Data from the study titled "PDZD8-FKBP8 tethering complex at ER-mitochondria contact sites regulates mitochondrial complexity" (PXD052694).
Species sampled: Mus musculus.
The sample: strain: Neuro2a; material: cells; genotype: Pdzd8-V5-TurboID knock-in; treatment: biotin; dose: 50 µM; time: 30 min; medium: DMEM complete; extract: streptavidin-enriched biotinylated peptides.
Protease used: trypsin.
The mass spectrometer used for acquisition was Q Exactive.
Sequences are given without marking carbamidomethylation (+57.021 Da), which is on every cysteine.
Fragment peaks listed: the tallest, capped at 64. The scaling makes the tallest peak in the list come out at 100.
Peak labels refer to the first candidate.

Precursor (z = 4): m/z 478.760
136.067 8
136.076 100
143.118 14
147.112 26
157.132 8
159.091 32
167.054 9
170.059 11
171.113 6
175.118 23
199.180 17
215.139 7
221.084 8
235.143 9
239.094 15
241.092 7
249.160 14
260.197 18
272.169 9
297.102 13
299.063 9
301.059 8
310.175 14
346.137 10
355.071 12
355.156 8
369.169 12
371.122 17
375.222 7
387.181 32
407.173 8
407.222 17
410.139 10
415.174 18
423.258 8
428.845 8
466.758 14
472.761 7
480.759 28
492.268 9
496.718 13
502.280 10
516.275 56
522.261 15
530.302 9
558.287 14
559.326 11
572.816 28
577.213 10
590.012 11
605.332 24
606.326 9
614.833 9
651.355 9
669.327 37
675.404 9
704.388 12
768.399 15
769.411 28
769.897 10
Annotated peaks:
mz,ion
147.11,y1
260.20,y2
375.22,y3
522.26,y4
669.33,y5
768.40,y6
407.22,b7++
480.76,b8++
516.28,b9++
572.82,b10++
769.41,b13++
605.33,y5-CH4SO
410.14,internal-FM(ox)D
Top hit: KKGTHFNFAIVFM(ox)DLK [99%]
Calculated mass: 1911.0077 Da | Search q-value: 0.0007 | Neutral mass: 1911.011 Da | Residues the ladder does not order: K1-N7